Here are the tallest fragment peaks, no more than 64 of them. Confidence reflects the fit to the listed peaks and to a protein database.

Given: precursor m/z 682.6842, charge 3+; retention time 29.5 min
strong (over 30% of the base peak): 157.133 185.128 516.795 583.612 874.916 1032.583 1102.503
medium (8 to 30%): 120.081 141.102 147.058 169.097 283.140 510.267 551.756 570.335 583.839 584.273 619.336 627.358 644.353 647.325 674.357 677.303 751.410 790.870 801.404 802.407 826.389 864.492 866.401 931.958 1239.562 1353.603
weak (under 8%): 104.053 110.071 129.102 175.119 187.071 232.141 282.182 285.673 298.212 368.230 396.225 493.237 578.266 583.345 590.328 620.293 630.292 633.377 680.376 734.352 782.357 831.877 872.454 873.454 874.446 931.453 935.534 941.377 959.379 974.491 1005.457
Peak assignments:
175.119 → y1
232.141 → y2
644.353 → y6
1005.457 → y9
1102.503 → y10
551.756 → y10^2
1239.562 → y11
1353.603 → y12
677.303 → y12^2
790.870 → y14^2
826.389 → y15^2
874.916 → y16^2
583.612 → y16^3
931.453 → y17^2
185.128 → b2
298.212 → b3
782.357 → y14-NH3^2
866.401 → y16-NH3^2
157.133 → a2
141.102 → int(PA-CO)
169.097 → int(PA)
282.182 → int(IPA)
283.140 → int(PAN)
396.225 → int(IPAN)
510.267 → int(PANIN)
647.325 → int(PANINH)
104.053 → immonium M
110.071 → immonium H
931.958 → y17^2 isotope
Match: ALIPANINHPECEPMAIGR
Certainty: very high
Mods: none
Molecular formula: C88H144N26O26S2
Mass error: +5.9 ppm
Matched intensity: 58%
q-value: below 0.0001
Protein's organism: Akkermansia muciniphila
Neutral mass: 2045.031 Da
Order not shown by the fragments: A1-L2, N6-I7, E11-E13, P14-I17
Likely also present: EGFPAIAETFRK (2+, m/z 683.36): b2 187.071, y5 680.376, y6 751.410, y7 864.492, y8 935.534, y9 1032.583

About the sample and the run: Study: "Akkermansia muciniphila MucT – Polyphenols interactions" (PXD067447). The biological source of the sample is Akkermansia muciniphila ATCC BAA-835. Sample details: strain: MucT (ATCC BAA-835); material: cells; medium: basal medium; treatment: vehicle control; time: 21 h. The enzyme used for digestion was trypsin. Fragmentation was carried out by HCD, with Orbitrap Exploris 480 as the instrument.